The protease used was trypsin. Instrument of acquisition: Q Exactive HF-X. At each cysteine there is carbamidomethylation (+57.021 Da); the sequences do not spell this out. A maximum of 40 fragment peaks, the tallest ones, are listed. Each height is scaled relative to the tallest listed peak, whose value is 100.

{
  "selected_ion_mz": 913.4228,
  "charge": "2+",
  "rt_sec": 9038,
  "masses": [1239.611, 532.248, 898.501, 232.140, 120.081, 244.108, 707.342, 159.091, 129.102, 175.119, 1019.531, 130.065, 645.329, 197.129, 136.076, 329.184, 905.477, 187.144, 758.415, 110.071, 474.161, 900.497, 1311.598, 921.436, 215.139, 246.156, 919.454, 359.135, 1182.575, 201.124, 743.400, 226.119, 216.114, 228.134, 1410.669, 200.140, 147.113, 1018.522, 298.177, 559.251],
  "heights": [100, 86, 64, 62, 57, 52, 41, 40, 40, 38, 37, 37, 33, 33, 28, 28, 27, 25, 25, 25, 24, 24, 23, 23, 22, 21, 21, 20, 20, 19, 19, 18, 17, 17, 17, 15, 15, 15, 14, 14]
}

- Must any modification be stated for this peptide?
  No reportable modification.

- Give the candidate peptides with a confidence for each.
    GWDDIGYNFLIGQDGR | 90%

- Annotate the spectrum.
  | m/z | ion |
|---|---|
| 120.081 | Imm-F |
| 136.076 | Imm-Y |
| 159.091 | Imm-W |
| 175.119 | y1 |
| 216.114 | a2 |
| 232.140 | y2 |
| 244.108 | b2 |
| 359.135 | b3 |
| 474.161 | b4 |
| 532.248 | y5 |
| 645.329 | y6 |
| 758.415 | y7 |
| 905.477 | y8 |
| 1019.531 | y9 |
| 1182.575 | y10 |
| 1239.611 | y11 |

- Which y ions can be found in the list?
  y1, y2, y5, y6, y7, y8, y9, y10 and y11.

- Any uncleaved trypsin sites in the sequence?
  The peptide contains none.

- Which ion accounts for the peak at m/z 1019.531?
  At m/z 1019.531 the ion is y9, which denotes the last 9 residues (NFLIGQDGR), charge 1+.